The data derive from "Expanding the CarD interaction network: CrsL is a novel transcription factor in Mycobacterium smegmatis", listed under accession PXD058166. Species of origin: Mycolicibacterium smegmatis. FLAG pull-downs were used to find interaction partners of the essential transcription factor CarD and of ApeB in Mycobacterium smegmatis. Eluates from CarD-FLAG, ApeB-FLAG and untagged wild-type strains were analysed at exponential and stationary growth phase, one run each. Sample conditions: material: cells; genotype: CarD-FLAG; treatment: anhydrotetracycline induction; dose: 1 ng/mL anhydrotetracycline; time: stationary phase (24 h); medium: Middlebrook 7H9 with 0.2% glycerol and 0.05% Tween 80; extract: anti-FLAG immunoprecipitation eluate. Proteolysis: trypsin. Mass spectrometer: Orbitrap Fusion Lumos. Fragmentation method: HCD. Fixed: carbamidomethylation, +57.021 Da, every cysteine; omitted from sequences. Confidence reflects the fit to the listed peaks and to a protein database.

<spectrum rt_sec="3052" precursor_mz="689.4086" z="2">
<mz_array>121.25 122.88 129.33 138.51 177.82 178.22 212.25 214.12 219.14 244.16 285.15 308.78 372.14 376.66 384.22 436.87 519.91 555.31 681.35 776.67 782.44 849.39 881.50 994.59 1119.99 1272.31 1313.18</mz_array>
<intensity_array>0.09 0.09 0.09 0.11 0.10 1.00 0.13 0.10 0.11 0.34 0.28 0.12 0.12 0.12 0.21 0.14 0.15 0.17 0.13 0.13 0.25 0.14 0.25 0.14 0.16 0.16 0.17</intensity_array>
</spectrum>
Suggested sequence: GINVLVINPVDPK - confident, 99%
PTMs: none
Molecular formula: C63H108N16O18
Theoretical neutral mass: 1376.8028 Da
Error: -0.1 ppm
Neutral mass: 1376.803 Da
Interpreted peaks: 244.16 = y2, 555.31 = y5, 782.44 = y7, 881.50 = y8, 994.59 = y9, 285.15 = b3, 384.22 = b4